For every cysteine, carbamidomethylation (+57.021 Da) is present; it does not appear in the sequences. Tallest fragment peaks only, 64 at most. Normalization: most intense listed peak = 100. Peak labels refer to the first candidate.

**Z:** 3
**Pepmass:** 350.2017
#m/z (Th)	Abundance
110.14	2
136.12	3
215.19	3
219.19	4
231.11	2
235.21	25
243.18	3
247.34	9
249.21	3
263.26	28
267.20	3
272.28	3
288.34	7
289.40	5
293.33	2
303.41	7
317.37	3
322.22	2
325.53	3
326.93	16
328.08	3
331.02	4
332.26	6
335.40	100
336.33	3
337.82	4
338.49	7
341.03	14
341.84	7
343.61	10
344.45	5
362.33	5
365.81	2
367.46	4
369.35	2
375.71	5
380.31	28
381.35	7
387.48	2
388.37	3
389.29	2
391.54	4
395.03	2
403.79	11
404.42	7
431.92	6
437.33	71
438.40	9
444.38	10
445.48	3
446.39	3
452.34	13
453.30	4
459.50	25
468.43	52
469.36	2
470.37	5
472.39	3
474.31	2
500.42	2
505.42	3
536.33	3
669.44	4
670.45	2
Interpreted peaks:
- y2, 288.34
- y3, 387.48
- y4, 444.38
- y6, 669.44
- y6++, 335.40
- y7++, 403.79
- y8++, 468.43
- b2, 243.18
- b3, 380.31
- b8++, 437.33
- a2, 215.19
- immonium H, 110.14
- y4 iso1, 445.48
- y6 iso1, 670.45
Suggested sequence: LEHPQGVLR
Confidence in the match: 0.99
Molecular formula: C46H77N15O13; Calculated mass: 1047.5825 Da; Precursor error: +0.7 ppm; Observed mass: 1047.583 Da; Stretches of unproven order: P4-Q5

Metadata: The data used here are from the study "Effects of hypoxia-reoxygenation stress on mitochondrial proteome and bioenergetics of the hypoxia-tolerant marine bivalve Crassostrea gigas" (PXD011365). The sample originates from Magallana gigas. Sample conditions: material: gill mitochondria; extract: phosphoprotein-enriched mitochondrial proteins. Digested with trypsin. Fragment m/z values are accurate only to about 0.5.